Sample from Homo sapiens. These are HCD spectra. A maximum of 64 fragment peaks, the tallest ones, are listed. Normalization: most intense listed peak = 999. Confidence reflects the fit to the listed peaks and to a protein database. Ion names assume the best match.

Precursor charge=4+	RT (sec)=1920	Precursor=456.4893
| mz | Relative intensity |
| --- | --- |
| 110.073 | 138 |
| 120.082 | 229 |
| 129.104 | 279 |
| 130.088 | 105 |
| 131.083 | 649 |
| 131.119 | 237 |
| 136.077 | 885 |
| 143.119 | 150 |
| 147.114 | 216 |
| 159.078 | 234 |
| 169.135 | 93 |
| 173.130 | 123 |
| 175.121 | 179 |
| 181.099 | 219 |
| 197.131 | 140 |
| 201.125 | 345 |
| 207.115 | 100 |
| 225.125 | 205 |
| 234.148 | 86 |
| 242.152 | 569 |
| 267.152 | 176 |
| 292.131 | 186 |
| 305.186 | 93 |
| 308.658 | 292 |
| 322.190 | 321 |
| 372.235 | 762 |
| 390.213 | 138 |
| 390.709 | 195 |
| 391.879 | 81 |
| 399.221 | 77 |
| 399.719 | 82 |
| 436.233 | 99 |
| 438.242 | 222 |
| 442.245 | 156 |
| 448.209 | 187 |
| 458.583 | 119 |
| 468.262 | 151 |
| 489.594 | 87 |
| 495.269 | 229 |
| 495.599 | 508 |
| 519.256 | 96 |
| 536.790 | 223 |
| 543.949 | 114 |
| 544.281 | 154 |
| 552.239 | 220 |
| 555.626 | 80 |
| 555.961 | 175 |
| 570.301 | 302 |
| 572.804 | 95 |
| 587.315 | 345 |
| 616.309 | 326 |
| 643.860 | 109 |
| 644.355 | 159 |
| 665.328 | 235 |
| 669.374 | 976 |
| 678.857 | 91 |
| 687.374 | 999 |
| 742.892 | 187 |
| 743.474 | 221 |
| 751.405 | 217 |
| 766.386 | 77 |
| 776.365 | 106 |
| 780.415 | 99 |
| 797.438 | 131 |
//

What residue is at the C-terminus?
R, that is, arginine.

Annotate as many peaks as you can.
175.12 → y1
468.26 → y8(2+)
536.79 → y9(2+)
587.32 → y10(2+)
391.88 → y10(3+)
643.86 → y11(2+)
687.37 → y12(2+)
458.58 → y12(3+)
751.41 → y13(2+)
555.63 → y14(3+)
159.08 → b2
678.86 → y12-17(2+)
742.89 → y13-17(2+)
131.08 → a2
110.07 → H immonium
136.08 → Y immonium

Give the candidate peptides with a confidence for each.
SAYQSITHYRPVSASR
Probability correct: 0.99
Runners-up: n/a

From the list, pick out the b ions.
b2.

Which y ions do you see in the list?
y1, y8, y9, y10, y11, y12, y13 and y14.

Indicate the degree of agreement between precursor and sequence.
The theoretical m/z is 456.4853, which gives an error of +8.7 ppm.

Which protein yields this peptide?
Emerin (EMD, P50402), residues 159 to 174.